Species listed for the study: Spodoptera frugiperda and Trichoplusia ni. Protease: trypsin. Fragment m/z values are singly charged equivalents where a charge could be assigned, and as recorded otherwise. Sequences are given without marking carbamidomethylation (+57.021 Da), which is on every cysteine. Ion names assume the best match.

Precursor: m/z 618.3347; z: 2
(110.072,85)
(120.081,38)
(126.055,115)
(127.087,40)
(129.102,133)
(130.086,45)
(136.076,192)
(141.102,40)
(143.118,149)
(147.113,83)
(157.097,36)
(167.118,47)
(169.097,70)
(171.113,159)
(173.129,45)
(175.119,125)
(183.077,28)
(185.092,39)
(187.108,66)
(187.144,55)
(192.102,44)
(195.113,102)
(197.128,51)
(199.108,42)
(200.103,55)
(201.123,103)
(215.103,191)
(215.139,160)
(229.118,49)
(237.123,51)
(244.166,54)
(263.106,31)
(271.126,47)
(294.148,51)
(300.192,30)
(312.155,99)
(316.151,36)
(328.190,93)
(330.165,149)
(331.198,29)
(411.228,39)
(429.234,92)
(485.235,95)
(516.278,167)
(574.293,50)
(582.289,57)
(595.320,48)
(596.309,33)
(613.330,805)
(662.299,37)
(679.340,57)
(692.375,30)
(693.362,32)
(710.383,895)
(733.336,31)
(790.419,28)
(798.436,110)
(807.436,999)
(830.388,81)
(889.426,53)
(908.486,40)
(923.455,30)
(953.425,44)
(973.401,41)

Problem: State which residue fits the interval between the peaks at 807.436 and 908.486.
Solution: Between the peaks lies a gap of 101.050, matching threonine (T), for which the residue mass is 101.048.

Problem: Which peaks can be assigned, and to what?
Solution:
- y1-H2O, 129.102
- y1-NH3, 130.086
- PA-CO internal, 141.102
- y1, 147.113
- PP-CO internal, 167.118
- PA internal, 169.097
- TP-CO internal, 171.113
- a2, 187.108
- IT-CO internal, 187.144
- PP internal, 195.113
- IT-H2O internal, 197.128
- TP internal, 199.108
- DI-CO internal, 201.123
- b2, 215.103
- IT internal, 215.139
- DI internal, 229.118
- a3, 300.192
- DIT-H2O internal, 312.155
- b3, 328.190
- DIT internal, 330.165
- b4-H2O, 411.228
- b4, 429.234
- y5, 516.278
- y6-H2O, 595.320
- y6-NH3, 596.309
- y6, 613.330
- y7-H2O, 692.375
- y7-NH3, 693.362
- y7, 710.383
- y8, 807.436
- y9, 908.486

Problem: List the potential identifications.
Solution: VDITPPPPANSK
Probability: 0.99
Competing matches: none in contention